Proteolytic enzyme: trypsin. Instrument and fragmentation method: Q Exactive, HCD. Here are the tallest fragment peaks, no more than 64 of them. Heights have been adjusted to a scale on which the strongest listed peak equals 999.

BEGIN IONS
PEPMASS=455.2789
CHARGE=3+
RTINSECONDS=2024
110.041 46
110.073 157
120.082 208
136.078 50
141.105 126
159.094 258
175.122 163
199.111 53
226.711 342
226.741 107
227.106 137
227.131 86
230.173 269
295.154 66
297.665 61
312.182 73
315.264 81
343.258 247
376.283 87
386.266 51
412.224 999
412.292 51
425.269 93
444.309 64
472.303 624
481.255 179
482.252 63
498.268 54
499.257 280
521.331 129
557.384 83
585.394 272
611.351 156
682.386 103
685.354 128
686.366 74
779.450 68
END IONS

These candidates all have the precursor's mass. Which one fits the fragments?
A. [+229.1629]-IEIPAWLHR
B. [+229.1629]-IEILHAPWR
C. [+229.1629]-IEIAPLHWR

Option A: [+229.1629]-IEIPAWLHR.

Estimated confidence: confident, 99%
Identified fragments: 110.07: Imm-H | 159.09: Imm-W | 175.12: y1 | 230.17: cleaved tag | 295.15: y2-NH3 | 297.67: y4-NH3++ | 312.18: y2 | 315.26: a1 | 343.26: b1 | 425.27: y3 | 444.31: a2 | 472.30: b2 | 585.39: b3 | 611.35: y4 | 682.39: y5 | 779.45: y6